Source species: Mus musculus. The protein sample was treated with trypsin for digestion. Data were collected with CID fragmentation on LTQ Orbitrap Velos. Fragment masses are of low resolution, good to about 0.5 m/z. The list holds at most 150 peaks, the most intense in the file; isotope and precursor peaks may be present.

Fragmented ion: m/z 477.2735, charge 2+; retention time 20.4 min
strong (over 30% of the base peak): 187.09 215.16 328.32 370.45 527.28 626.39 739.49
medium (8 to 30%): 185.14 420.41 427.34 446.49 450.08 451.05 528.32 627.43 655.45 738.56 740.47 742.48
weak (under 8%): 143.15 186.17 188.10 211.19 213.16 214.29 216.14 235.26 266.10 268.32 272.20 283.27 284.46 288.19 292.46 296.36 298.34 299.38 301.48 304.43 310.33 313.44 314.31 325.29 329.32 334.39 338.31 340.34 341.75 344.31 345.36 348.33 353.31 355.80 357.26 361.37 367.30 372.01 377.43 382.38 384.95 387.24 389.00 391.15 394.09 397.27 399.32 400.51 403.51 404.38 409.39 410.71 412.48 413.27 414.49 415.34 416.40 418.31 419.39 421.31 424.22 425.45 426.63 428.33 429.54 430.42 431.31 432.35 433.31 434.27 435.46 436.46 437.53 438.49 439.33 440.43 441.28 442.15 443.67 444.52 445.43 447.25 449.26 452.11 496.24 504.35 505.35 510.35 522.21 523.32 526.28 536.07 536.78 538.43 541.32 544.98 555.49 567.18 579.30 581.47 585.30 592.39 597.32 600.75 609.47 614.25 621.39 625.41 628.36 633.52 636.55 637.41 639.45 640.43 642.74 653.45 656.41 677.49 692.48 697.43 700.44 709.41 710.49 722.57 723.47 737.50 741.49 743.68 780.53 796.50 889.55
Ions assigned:
y1 +R[+10.0083]: 185.14
y3 +NN: 413.27
y4 +N: 527.28
y5 +V: 626.39
y6 +L: 739.49
y6^2: 370.45
b2 +TL: 215.16
b3 +L: 328.32
b4 +V: 427.34
b6 +NN: 655.45
b6-H2O: 637.41
a2: 187.09
b4 13C: 428.33
y4 13C: 528.32
y5 13C: 627.43
b6 13C: 656.41
y6 13C: 740.47
Best hit: TLLVNNNR[+10.0083], probability 99%
Calculated mass: 952.5329 Da
Backbone bonds with an ion: 6 of 7
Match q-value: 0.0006
Neutral mass: 952.532 Da
Residues whose order the peaks leave open: T1-L2